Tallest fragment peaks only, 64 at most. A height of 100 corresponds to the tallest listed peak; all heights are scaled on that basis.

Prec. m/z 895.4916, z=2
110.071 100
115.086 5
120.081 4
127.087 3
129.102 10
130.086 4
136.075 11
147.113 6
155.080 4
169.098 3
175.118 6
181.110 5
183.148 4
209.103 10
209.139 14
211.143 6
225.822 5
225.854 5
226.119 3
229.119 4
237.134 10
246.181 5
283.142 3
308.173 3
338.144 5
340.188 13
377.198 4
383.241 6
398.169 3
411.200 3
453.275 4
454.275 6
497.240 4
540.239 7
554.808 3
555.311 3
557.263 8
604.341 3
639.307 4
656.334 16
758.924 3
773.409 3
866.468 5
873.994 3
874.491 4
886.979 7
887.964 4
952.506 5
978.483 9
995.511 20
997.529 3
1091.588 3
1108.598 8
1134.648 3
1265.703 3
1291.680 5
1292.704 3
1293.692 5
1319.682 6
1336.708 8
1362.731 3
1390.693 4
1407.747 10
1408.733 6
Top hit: (+43.01)-VREEVPLELVEAHVK - 0.75; none of these - 0.25
Precursor neutral mass: 1788.969 Da
Fragment ions: 147.113 y(1) +K; 246.181 y(2) +V; 383.241 y(3) +H; 454.275 y(4) +A; 1134.648 y(10); 557.263 b(4); 656.334 b(5) +V; 866.468 b(7) +PL; 995.511 b(8) +E; 1108.598 b(9) +L; 554.808 b(9)(2+); 604.341 b(10)(2+) +V; 1336.708 b(11) +E; 1407.747 b(12) +A; 129.102 y(1)-H2O; 130.086 y(1)-NH3; 411.200 b(3)-NH3; 540.239 b(4)-NH3; 639.307 b(5)-NH3; 978.483 b(8)-NH3; 1091.588 b(9)-NH3; 1319.682 b(11)-NH3; 115.086 a(1); 886.979 prec-NH3(2+); 183.148 internal-PL-CO; 209.103 internal-AH; 209.139 internal-HV-CO; 211.143 internal-PL; 229.119 internal-EV; 237.134 internal-HV; 308.173 internal-AHV; 338.144 internal-EAH; 340.188 internal-PLE; 110.071 immonium H; 555.311 b(9)(2+) M+1

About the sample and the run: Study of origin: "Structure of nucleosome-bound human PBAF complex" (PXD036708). Species sampled: Homo sapiens. Structural study of the recombinant 13-subunit human PBAF chromatin remodeling complex bound to an in vitro acetylated nucleosome in the ADP-BeF3 state. Cross-linking mass spectrometry of the PBAF-nucleosome complex supported cryo-EM model building; the three runs are repeat injections of one cross-linked sample. PBAF (expressed in Expi293F cells) mixed 1:1 with acetylated nucleosome plus ADP-BeF3, cross-linked with DSS, acetone precipitated, reduced, alkylated, trypsin digested, C18 desalted; EASY-nLC, Q Exactive DDA, pLink2 analysis. The sample: strain: Expi293F; material: purified recombinant PBAF complex bound to acetylated nucleosome; treatment: DSS cross-linking with ADP-BeF3. Digestion enzyme: trypsin. Spectra from Q Exactive, fragmentation method HCD.